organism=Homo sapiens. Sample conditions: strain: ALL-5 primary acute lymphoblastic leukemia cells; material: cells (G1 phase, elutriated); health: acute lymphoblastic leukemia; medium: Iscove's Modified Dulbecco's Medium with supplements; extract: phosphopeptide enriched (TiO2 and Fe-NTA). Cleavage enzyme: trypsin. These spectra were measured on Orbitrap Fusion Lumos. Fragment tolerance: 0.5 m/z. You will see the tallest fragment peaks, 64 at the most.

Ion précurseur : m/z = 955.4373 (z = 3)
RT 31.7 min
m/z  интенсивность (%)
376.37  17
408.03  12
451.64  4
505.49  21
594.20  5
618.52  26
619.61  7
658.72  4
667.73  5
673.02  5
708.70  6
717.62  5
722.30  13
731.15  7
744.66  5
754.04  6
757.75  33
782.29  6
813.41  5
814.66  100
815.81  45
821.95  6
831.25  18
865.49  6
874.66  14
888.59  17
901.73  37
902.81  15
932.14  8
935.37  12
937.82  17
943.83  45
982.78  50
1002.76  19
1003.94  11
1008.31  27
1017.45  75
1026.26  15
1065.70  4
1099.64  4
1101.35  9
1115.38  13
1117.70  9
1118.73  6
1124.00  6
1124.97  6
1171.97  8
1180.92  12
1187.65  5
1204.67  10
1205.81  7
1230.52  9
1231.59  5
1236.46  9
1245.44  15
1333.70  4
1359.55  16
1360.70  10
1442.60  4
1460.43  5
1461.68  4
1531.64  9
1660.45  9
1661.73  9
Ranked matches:
- [TMT6plex]-SS[Phospho]SNDSVDEETAESDTSPVLEK[TMT6plex] (30%)
- [TMT6plex]-SSS[Phospho]NDSVDEETAESDTSPVLEK[TMT6plex] (30%)
- [TMT6plex]-SSSNDS[Phospho]VDEETAESDTSPVLEK[TMT6plex] (25%)
- [TMT6plex]-S[Phospho]SSNDSVDEETAESDTSPVLEK[TMT6plex] (15%)
Localization is not certain.
Observed mass: 2863.290 Da
Assignments, assuming the first:
376.37 y1
408.03 y5^2
451.64 y6^2
505.49 y2
618.52 y3
619.61 y3 iso1
717.62 y4
731.15 b11^2
744.66 y12-H2O^2
757.75 b12-H2O^2
814.66 y5
815.81 y5 iso1
821.95 b13-H2O^2
831.25 b13^2
865.49 b14-H2O^2
874.66 b14^2
888.59 b7-H3PO4
901.73 y6
902.81 y6 iso1
932.14 b15^2
982.78 b16^2
1002.76 y7
1003.94 y7 iso1
1026.26 b17^2
1065.70 b18-H2O^2
1117.70 y8
1118.73 y8 iso1
1124.00 b19^2
1180.92 b20^2
1204.67 y9
1205.81 y9 iso1
1230.52 b9
1231.59 b9 iso1
1245.44 b21^2
1333.70 y10
1359.55 b10
1360.70 b10 iso1
1442.60 b11-H2O
1531.64 b12